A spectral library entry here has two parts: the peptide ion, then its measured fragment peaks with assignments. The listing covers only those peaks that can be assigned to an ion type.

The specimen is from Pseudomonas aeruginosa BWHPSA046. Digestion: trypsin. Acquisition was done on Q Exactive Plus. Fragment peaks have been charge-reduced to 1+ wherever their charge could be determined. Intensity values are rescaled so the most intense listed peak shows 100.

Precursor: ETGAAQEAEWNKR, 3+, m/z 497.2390
1131.558	100.0 y9
932.462	78.1 y7
1259.614	67.1 y11
522.252	59.4 y8-NH3²⁺
175.119	55.6 y1
803.411	41.2 y6
200.104	39.3 internal AQ
457.728	29.7 y7-H2O²⁺
129.066	25.1 internal GA
521.759	23.4 y8-H2O²⁺
213.088	19.2 b2-H2O
732.379	18.7 y5
466.732	15.3 y7²⁺
530.766	15.0 y8²⁺
159.092	14.7 imm W
593.296	11.3 y10-NH3²⁺
Assignment confidence: very strong, 99%

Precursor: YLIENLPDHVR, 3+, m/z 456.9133
136.076	100.0 imm Y
623.326	59.8 y5
249.160	51.9 a2
850.452	16.1 y7
357.178	14.3 internal IEN
175.120	11.7 y1
277.156	11.2 b2
411.246	10.4 y3
979.493	10.2 y8
215.139	9.9 internal IE-CO
243.134	9.0 internal IE
110.072	8.3 imm H
244.093	6.1 internal EN
226.083	5.5 internal EN-H2O
526.276	3.0 y4
312.165	2.9 y5²⁺
Assignment confidence: very strong, 99%

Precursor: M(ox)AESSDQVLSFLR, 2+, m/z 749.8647
1151.609	100.0 y10
1280.649	50.4 y11
219.080	50.1 b2
522.306	37.5 y4
635.388	36.0 y5
348.123	33.2 b3
1064.566	31.5 y9
191.085	31.0 a2
175.119	20.7 y1
734.461	19.6 y6
977.548	19.4 y8
288.203	18.1 y2
343.159	14.5 internal DQV
201.123	13.0 internal LS
155.081	6.2 b2-CH4SO
Assignment confidence: very strong, 99%